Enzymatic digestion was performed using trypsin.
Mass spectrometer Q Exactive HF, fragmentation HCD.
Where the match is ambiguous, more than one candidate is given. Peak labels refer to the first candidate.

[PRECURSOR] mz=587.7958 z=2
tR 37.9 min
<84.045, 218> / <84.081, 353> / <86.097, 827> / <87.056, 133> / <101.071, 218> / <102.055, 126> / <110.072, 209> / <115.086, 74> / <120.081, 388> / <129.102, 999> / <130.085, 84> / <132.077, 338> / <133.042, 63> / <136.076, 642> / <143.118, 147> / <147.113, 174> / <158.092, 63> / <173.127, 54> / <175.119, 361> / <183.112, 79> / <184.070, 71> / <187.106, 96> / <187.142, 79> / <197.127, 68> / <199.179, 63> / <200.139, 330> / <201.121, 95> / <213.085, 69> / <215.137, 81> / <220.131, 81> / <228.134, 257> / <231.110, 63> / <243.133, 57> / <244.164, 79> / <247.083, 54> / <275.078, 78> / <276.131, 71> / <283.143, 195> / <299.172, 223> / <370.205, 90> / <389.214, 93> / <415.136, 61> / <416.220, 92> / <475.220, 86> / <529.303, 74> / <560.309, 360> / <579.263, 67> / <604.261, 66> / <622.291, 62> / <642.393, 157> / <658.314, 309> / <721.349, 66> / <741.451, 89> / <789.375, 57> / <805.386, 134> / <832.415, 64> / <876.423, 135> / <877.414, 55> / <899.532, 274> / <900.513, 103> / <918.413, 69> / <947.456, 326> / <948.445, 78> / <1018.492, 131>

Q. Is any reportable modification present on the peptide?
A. Yes, the peptide is modified: carbamidomethylation on the N-terminus.

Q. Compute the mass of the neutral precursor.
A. 1173.577 Da, i.e. (m/z − 1.00728) × 2.

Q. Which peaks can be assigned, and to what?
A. 175.119 [y_1 +R] | 389.214 [y_3 +VD] | 658.314 [y_6 +PGD] | 805.386 [y_7 +F] | 876.423 [y_8 +A] | 947.456 [y_9 +A] | 1018.492 [y_10 +A] | 228.134 [b_2 +(cam)-VA] | 299.172 [b_3 +A] | 370.205 [b_4 +A] | 158.092 [y_1-NH3] | 129.102 [a_1] | 200.139 [a_2] | 120.081 [imm. F]

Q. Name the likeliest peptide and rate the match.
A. (cam)-VAAAFPGDVDR [85%] or something unlisted [15%]

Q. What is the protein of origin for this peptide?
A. Glycogen phosphorylase, muscle form (PYGM, P11217), residues 415 to 425; it is shared, with other genes numbering 1.

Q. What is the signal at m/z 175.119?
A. Assignment for m/z 175.119: y_1, i.e. the last residue (R), charge 1+.

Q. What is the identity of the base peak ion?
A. Peak m/z 129.102 -> a_1: the first residue (V), charge 1+, minus CO.